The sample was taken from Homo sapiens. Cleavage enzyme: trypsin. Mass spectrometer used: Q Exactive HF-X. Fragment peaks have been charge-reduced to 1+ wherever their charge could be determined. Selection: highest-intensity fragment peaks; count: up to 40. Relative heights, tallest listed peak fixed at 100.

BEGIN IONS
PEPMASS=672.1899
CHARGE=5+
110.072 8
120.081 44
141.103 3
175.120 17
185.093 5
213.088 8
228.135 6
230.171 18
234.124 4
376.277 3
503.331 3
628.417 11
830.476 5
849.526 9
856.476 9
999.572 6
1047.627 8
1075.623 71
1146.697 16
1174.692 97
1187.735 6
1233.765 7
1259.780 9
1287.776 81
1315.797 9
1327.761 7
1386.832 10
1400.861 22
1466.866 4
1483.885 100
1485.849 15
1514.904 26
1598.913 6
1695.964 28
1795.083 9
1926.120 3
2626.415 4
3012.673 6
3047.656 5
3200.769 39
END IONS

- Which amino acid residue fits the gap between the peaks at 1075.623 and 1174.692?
  Between the peaks lies a gap of 99.069, matching valine (V), for which the residue mass is 99.068.

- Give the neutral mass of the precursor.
  3355.913 Da, calculated as (m/z − 1.00728) × 5.

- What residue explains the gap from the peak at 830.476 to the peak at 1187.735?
  Measured gap 357.259 versus residue mass 357.258: a match to lysine (K) with a TMT 6/10/11-plex tag.

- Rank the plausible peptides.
  (tmt)-DK(tmt)FPEVIINFPDPAQK(tmt)SDIVQLR
Probability: 0.99
Alternatives: none close

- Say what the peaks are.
  y11: 1483.885
b6: 1174.692
b7: 1287.776
b5: 1075.623
immonium F: 120.081
y13: 1695.964
b9: 1514.904
b8: 1400.861
whole tag: 230.171
y1: 175.120
a6: 1146.697
y5: 628.417
y10: 1386.832
b3: 849.526
y9: 1315.797
a7: 1259.780
int PAQK(tmt)SD: 856.476
a5: 1047.627
int PD: 213.088
y8: 1187.735
y12: 1598.913
int IN: 228.135
y7: 830.476
int PD-CO: 185.093
y11-NH3: 1466.866